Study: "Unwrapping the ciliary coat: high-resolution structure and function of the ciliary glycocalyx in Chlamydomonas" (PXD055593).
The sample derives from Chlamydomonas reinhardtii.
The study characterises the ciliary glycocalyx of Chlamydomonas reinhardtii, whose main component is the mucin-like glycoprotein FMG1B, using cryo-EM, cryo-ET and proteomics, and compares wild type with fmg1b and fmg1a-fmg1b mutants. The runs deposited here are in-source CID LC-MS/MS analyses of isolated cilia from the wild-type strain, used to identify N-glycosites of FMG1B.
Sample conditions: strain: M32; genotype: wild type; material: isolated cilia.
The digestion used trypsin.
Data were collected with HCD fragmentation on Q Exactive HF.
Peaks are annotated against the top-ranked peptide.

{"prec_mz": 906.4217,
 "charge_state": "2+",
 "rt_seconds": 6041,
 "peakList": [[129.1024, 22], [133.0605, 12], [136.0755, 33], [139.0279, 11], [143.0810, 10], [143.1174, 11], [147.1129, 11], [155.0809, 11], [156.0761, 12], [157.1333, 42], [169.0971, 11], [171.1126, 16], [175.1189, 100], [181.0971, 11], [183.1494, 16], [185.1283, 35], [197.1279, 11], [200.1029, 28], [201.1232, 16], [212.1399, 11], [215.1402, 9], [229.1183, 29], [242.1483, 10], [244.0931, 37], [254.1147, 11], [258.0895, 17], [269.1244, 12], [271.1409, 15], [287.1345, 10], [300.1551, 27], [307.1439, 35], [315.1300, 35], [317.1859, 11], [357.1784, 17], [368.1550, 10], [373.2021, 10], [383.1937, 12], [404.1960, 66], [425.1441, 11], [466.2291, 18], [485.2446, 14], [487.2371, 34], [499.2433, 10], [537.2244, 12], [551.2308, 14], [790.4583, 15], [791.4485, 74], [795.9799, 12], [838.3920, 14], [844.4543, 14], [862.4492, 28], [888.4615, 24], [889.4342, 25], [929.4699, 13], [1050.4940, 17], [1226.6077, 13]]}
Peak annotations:
404.1960,y3
157.1333,a2
307.1439,y2
315.1300,DQA internal
185.1283,b2
300.1551,b3
129.1024,y1-18
357.1784,LDQ internal
1050.4940,y9-64
271.1409,QAA internal
551.2308,y4
147.1129,y1
Best candidate: ALDQAAQFESSIM[Oxidation]PC[Carbamidomethyl]K
Estimated probability: 99%
PTMs: oxidation on M13 and carbamidomethylation on C15 | Molecular formula: C76H122N20O27S2 | Calculated monoisotopic mass: 1810.8230 Da | Stretches of unproven order: A1-L2, Q4-I12